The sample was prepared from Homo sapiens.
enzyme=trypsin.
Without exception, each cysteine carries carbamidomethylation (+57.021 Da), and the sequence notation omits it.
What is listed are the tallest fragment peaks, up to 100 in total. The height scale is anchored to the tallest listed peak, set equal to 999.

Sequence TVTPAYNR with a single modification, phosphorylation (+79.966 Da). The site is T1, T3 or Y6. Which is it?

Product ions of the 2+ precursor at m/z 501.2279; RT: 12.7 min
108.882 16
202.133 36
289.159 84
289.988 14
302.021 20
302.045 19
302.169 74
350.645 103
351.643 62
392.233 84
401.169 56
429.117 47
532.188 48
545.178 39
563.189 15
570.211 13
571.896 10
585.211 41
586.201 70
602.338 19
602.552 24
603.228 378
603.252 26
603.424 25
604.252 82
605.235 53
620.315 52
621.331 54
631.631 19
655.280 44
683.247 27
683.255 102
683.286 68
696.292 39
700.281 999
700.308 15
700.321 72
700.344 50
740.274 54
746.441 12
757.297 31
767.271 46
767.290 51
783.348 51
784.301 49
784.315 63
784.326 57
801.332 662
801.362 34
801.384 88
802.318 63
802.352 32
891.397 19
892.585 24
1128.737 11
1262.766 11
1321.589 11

ion(s): y5 2+ at 350.645, y4 at 603.228 and y5 at 700.281 | fits: Y6 | does not fit: T3. The signal assigned to y4 at 603.228, y5 at 700.281 and y6 at 801.332 is compatible with Y6 and not with T1. The site of modification is Y6; the peptide is TVTPAY(ph)NR.

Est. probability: 99%
Ions assigned:
- 700.281: y5
- 801.332: y6
- 603.228: y4
- 350.645: y5 2+
- 683.255: y5-NH3
- 289.159: y2
- 302.169: b3
- 586.201: y4-NH3
- 401.169: y6 2+
- 784.301: y6-NH3
- 532.188: y3
- 429.117: AY(ph)N internal